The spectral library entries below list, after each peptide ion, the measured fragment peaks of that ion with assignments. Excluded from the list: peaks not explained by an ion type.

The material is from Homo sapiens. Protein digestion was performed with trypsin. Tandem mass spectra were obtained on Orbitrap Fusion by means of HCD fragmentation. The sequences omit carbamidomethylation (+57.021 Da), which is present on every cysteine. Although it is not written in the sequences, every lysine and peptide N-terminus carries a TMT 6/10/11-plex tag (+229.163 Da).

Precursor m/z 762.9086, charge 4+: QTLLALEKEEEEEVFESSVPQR
* 120.0805 | 100.00 [imm F]
* 157.1088 | 4.66 [y1-H2O]
* 158.0921 | 19.13 [y1-NH3]
* 175.1187 | 94.97 [y1]
* 200.6198 | 4.04 [y3(2+)]
* 226.1194 | 9.45 [internal PQ]
* 230.1699 | 34.22 [tag ion]
* 241.0811 | 9.71 [internal EE-H2O]
* 249.1230 | 17.40 [internal FE-CO]
* 259.0932 | 9.75 [internal EE]
* 277.1186 | 9.31 [internal FE]
* 286.1509 | 4.99 [y2-NH3]
* 358.2279 | 8.19 [b1]
* 383.2036 | 18.74 [y3-NH3]
* 400.2293 | 42.81 [y3]
* 459.2797 | 8.30 [b2]
* 487.3074 | 4.68 [internal EK]
* 499.2976 | 7.30 [y4]
* 572.3600 | 17.76 [b3]
* 586.3317 | 14.77 [y5]
* 616.3461 | 4.04 [internal EKE]
* 673.3616 | 38.81 [y6]
* 678.4398 | 13.81 [b8(2+)]
* 685.4410 | 21.34 [b4]
* 718.3387 | 4.15 [y12(2+)]
* 742.9589 | 13.33 [b9(2+)]
* 756.4818 | 23.94 [b5]
* 802.4030 | 24.51 [y7]
* 807.4813 | 14.51 [b10(2+)]
* 872.0010 | 16.34 [b11(2+)]
* 936.5228 | 28.42 [b12(2+)]
* 949.4737 | 32.63 [y8]
* 992.5369 | 5.96 [b13-NH3(2+)]
* 1001.0427 | 52.03 [b13(2+)]
* 1048.5308 | 6.72 [y9]
* 1050.5803 | 13.36 [b14(2+)]
Estimated probability: 0.99

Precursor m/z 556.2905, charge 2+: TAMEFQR
* 120.0805 | 66.93 [imm F]
* 158.0922 | 19.43 [y1-NH3]
* 175.0888 | 4.03 [internal AM-CO]
* 175.1187 | 80.40 [y1]
* 203.0840 | 4.63 [internal AM]
* 230.1696 | 100.00 [tag ion]
* 261.0896 | 4.63 [internal ME]
* 276.1331 | 9.40 [internal FQ]
* 286.1497 | 12.98 [y2-NH3]
* 303.1756 | 7.45 [y2]
* 303.2216 | 9.35 [a1]
* 331.2178 | 14.79 [b1]
* 332.1252 | 5.38 [internal AME]
* 374.2588 | 7.97 [a2]
* 402.2548 | 34.14 [b2]
* 432.2316 | 2.19 [y3-H2O]
* 433.2173 | 8.34 [y3-NH3]
* 450.2458 | 29.03 [y3]
* 505.2995 | 7.15 [a3]
* 533.2944 | 43.43 [b3]
* 547.2861 | 5.20 [p-H2O(2+)]
* 579.2847 | 5.01 [y4]
* 634.3436 | 18.63 [a4]
* 644.3231 | 2.79 [b4-H2O]
* 662.3370 | 91.95 [b4]
* 710.3256 | 7.13 [y5]
* 809.4070 | 17.45 [b5]
Estimated probability: 0.99

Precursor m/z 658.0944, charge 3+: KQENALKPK
* 230.1697 | 100.00 [tag ion]
* 376.2752 | 14.64 [y1]
* 415.7965 | 5.09 [y3(2+)]
* 422.7663 | 4.58 [b3(2+)]
* 455.3159 | 5.37 [y2-H2O]
* 472.3357 | 10.26 [y4(2+)]
* 473.3272 | 92.46 [y2]
* 479.7893 | 9.87 [b4(2+)]
* 507.8543 | 4.46 [y5(2+)]
* 515.3092 | 13.30 [b5(2+)]
* 564.8763 | 5.46 [y6(2+)]
* 571.8453 | 5.82 [b6(2+)]
* 587.4323 | 10.74 [b1]
* 629.3884 | 5.65 [y7(2+)]
* 652.0881 | 8.28 [p-H2O(3+)]
* 652.4186 | 15.56 [p-NH3(3+)]
* 693.4297 | 3.38 [y8(2+)]
* 693.9284 | 4.11 [y8(2+) M+1]
* 715.4855 | 5.61 [b2]
* 750.4783 | 43.53 [b7(2+)]
* 816.5396 | 3.02 [a3]
* 830.5892 | 10.22 [y3]
* 844.5241 | 6.65 [b3]
* 943.6746 | 5.47 [y4]
* 958.5722 | 10.89 [b4]
* 1014.7059 | 3.23 [y5]
* 1029.6069 | 11.34 [b5]
* 1128.7437 | 3.06 [y6]
* 1142.6906 | 13.70 [b6]
* 1257.7856 | 3.18 [y7]
* 1499.9409 | 3.89 [b7]
Estimated probability: 0.99

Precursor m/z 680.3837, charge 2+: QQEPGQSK
* 230.1695 | 84.62 [tag ion]
* 330.2319 | 19.02 [a1]
* 358.2291 | 35.95 [b1]
* 376.2749 | 16.33 [y1]
* 463.3058 | 20.93 [y2]
* 486.2846 | 38.89 [b2]
* 587.3319 | 33.42 [a3]
* 615.3298 | 54.40 [b3]
* 671.8717 | 8.65 [p-NH3(2+)]
* 745.4394 | 100.00 [y5]
* 856.4633 | 9.35 [y6-H2O]
* 874.4830 | 14.31 [y6]
* 985.5072 | 16.84 [y7-NH3]
* 1002.5298 | 15.03 [y7]
Estimated probability: 0.98

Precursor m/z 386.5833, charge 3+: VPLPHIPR
* 158.0924 | 7.64 [y1-NH3]
* 175.1183 | 50.52 [y1]
* 207.1226 | 3.98 [internal PH-CO]
* 223.1559 | 4.58 [internal HI-CO]
* 230.1696 | 68.64 [tag ion]
* 235.1173 | 19.03 [internal PH]
* 251.1497 | 3.72 [internal HI]
* 255.1447 | 10.95 [y2-NH3]
* 261.6616 | 16.35 [y4(2+)]
* 272.1712 | 33.59 [y2]
* 301.2421 | 15.65 [a1]
* 310.1865 | 12.41 [y5(2+)]
* 329.2379 | 100.00 [b1]
* 348.2020 | 5.29 [internal LPH]
* 426.2884 | 13.09 [b2]
* 511.3808 | 11.30 [a3]
* 522.3143 | 26.34 [y4]
* 539.3740 | 47.27 [b3]
* 619.3638 | 26.09 [y5]
Estimated probability: 0.99